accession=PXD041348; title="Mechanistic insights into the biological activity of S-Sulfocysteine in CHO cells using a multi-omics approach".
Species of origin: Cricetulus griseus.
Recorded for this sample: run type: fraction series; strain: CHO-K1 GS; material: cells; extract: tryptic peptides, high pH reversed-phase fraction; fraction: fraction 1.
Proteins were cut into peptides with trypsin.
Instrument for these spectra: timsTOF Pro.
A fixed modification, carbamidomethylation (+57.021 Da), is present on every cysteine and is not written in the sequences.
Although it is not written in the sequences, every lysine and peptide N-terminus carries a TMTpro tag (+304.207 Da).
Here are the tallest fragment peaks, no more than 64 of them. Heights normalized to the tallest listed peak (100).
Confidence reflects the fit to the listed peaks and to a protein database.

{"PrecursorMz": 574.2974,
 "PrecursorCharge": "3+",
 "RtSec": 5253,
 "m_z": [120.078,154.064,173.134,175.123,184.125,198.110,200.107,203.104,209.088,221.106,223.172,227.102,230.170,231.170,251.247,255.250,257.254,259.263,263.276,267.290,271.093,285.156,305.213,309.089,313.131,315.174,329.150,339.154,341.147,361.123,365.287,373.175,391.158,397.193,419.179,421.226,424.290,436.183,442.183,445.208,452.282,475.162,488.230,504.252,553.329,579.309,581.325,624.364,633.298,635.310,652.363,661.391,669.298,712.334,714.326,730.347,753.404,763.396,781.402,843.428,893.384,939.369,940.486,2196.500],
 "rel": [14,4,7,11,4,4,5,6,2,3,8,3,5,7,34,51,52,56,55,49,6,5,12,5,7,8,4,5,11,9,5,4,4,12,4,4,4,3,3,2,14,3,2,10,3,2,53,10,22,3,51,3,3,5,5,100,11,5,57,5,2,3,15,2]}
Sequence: FEAEPLPENTNR, probability 0.99
Modified residues: only the fixed ones
Chemical formula: C69[13C]7H118N18[15N]2O25
Monoisotopic mass: 1719.8753 Da
Error: -2.8 ppm
Backbone bonds with an ion: 8 of 11
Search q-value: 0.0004
Precursor neutral mass: 1719.870 Da
Order not fixed by the main ion series: N9-R12
Peak annotations: 730.35: y6; 781.40: b4; 581.33: b2; 652.36: b3; 633.30: y5; 940.49: y8; 452.28: b1; 120.08: Imm-F; 305.21: tag ion; 341.15: internal PEN; 504.25: y4; 624.36: a3; 843.43: y7; 763.40: b4-H2O; 712.33: y6-H2O; 424.29: a1; 553.33: a2; 227.10: internal EP; 635.31: y11^2+